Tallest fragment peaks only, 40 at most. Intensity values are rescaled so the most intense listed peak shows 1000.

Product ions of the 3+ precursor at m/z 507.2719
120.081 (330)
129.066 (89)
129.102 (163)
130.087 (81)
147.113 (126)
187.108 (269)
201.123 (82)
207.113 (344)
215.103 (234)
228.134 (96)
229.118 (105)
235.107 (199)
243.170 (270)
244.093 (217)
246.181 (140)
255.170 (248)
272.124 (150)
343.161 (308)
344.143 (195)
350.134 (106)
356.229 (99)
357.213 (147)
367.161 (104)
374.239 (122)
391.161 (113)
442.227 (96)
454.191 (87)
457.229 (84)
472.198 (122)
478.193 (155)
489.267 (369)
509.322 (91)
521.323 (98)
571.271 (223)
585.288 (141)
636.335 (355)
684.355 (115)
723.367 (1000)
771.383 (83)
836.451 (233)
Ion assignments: y1 +K (147.113) | y2 +V (246.181) | y3 +Q (374.239) | y4 +D (489.267) | y5 +F (636.335) | y6 +S (723.367) | y7 +L (836.451) | b2 +AG (129.066) | b3 +V (228.134) | b4 +D (343.161) | b5 +V (442.227) | b6 +E (571.271) | b7 +L (684.355) | y1-H2O (129.102) | y1-NH3 (130.087) | y3-H2O (356.229) | y3-NH3 (357.213) | VD-CO internal (187.108) | LS internal (201.123) | SF-CO internal (207.113) | VD internal (215.103) | VE internal (229.118) | SF internal (235.107) | DQ internal (244.093) | GVD internal (272.124) | DVE internal (344.143) | SFD internal (350.134) | FDQ internal (391.161) | DVEL internal (457.229) | SFDQ internal (478.193) | imm F (120.081)
Potential peptides: {"AGVDVELLSFDQVK": 0.99}
Molecular formula: C68H110N16O23
Theoretical neutral mass: 1518.7930 Da
Precursor error: +0.6 ppm
Bonds covered: 12 of 13
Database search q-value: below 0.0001
Neutral mass: 1518.794 Da

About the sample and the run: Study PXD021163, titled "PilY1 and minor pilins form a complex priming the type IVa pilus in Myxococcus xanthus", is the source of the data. Origin (species): Myxococcus xanthus DK 1622. The sample: strain: DK1622 derivative. Proteins were cut into peptides with trypsin. Measured on Q Exactive.